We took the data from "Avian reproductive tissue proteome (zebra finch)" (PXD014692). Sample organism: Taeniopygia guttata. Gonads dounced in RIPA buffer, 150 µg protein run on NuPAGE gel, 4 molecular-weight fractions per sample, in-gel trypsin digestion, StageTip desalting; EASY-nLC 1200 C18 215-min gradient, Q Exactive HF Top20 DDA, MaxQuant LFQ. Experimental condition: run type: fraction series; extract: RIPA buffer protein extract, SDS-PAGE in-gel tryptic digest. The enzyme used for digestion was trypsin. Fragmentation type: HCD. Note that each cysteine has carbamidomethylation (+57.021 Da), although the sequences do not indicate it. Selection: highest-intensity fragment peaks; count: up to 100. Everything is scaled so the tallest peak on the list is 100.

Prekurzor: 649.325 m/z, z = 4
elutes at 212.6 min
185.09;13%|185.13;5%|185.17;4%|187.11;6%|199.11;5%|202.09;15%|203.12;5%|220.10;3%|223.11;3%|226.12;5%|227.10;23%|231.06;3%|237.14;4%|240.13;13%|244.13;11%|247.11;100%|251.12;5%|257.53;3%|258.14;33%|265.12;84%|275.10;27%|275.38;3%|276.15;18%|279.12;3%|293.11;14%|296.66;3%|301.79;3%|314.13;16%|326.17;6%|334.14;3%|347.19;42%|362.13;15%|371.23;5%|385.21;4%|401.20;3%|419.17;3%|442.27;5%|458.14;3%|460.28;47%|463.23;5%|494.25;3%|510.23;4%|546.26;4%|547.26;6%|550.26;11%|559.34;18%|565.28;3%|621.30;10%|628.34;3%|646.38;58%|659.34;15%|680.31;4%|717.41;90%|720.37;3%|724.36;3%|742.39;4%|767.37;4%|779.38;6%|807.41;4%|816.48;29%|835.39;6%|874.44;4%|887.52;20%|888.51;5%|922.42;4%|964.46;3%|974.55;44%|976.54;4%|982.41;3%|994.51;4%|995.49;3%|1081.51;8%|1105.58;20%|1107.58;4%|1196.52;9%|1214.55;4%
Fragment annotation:
SP internal: 185.09
LA internal: 185.13
SV internal: 187.11
PE-CO internal: 199.11
PE internal: 227.10
VH internal: 237.14
DK internal: 244.13
FM-CO internal: 251.12
y2-H2O: 258.14
a2: 265.12
b2-H2O: 275.10
y2: 276.15
FM internal: 279.12
b2: 293.11
SPE internal: 314.13
PEV internal: 326.17
y3: 347.19
b3-H2O: 362.13
ASVL internal: 371.23
y4-H2O: 442.27
y4: 460.28
b10^2: 550.26
y5: 559.34
PEVHSA internal: 621.30
y6: 646.38
y7: 717.41
y8: 816.48
y9: 887.52
y10: 974.55
b10-H2O: 1081.51
y11: 1105.58
b11-H2O: 1196.52
ID: EYSPEVHSAVDKFMSAVASVLAEK (very high)
Modifications: none | Chemical formula: C115H180N28O38S | Calculated mass: 2593.2734 Da | Matched intensity: 70% | Backbone bonds with an ion: 12 of 23